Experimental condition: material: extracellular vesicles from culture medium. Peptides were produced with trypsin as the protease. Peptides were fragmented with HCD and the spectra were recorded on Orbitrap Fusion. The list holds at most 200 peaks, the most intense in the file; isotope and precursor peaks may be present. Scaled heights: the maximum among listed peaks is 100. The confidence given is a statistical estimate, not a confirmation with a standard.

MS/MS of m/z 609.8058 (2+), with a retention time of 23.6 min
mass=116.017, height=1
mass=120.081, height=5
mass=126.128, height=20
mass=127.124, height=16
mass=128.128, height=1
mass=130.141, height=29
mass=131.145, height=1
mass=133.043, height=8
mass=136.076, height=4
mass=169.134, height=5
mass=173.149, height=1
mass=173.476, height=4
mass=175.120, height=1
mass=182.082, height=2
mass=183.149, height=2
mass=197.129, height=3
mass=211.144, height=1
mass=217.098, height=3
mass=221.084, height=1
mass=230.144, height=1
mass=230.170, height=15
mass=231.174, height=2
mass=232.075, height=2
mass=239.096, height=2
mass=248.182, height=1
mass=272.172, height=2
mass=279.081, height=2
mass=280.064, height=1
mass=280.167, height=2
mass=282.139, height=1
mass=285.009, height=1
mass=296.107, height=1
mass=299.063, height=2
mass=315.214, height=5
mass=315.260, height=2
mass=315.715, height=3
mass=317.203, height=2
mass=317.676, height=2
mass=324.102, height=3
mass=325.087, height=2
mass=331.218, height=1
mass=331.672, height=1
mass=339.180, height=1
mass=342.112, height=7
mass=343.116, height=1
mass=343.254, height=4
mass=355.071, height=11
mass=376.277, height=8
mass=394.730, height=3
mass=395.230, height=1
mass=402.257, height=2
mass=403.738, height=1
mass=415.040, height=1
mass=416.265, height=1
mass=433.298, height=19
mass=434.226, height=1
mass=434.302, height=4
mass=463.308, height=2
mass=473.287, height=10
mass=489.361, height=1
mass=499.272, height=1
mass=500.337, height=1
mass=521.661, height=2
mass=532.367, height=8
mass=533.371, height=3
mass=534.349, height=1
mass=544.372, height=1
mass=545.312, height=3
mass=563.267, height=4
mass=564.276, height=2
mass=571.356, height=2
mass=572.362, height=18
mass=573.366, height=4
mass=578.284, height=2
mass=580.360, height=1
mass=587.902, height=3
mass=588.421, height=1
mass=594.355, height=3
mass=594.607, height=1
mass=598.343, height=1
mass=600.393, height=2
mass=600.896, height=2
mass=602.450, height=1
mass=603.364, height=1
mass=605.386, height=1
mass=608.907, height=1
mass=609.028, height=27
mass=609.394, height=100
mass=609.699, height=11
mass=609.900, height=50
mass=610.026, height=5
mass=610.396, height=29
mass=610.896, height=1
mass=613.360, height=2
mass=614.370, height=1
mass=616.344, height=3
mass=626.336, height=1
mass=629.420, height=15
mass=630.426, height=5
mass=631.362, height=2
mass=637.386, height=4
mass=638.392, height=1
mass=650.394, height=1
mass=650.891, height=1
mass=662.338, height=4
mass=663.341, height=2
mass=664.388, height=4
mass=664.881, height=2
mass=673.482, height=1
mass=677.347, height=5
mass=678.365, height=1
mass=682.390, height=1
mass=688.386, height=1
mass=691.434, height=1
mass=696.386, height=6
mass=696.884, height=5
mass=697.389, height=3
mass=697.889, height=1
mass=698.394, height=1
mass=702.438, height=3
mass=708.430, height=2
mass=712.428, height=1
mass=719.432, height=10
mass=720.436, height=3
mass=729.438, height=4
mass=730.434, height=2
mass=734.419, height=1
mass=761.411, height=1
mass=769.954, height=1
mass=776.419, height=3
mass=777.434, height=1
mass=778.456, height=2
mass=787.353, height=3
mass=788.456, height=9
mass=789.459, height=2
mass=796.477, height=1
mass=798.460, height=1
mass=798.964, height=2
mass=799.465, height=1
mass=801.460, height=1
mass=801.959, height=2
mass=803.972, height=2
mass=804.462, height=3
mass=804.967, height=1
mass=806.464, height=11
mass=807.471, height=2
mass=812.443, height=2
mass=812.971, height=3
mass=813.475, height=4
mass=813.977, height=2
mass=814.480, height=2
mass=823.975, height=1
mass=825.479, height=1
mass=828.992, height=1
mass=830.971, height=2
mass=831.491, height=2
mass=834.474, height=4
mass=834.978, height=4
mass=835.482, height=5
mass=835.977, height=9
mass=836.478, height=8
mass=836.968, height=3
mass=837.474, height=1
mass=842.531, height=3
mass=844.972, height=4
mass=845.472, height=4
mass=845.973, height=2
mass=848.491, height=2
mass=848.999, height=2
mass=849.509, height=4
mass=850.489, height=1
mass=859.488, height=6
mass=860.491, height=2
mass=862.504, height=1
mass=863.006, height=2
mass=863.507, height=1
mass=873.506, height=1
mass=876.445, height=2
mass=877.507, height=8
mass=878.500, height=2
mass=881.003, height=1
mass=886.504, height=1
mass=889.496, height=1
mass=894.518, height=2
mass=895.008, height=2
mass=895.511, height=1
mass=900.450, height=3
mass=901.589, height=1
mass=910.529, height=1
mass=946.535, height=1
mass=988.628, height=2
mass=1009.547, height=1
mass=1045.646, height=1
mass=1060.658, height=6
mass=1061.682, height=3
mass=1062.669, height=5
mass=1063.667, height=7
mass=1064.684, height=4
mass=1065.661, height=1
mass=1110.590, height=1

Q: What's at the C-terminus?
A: Y, that is, tyrosine.

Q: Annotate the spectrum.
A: immonium F at 120.081; reporter at 126.128; reporter at 127.124; reporter at 128.128; reporter at 130.141; reporter at 131.145; immonium C(cam) at 133.043; immonium Y at 136.076; y1 at 182.082; tag ion at 230.170; tag ion 13C at 231.174; y2-H2O at 324.102; b1 at 331.218; y2 at 342.112; y2 13C at 343.116; b2 at 402.257; b4 at 572.362; b4 13C at 573.366; a5 at 691.434; b5 at 719.432; b5 13C at 720.436; b6-H2O at 788.456; b6-H2O 13C at 789.459; b6 at 806.464; b6 13C at 807.471; a7 at 849.509; b7-H2O at 859.488; b7-H2O 13C at 860.491; b7 at 877.507

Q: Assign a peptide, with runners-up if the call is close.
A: (tmt)-TAAVFSAC(cam)Y [99%]

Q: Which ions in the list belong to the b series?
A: b1, b2, b4, b5, b6 and b7.

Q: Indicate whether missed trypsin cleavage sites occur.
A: Missed sites: 0.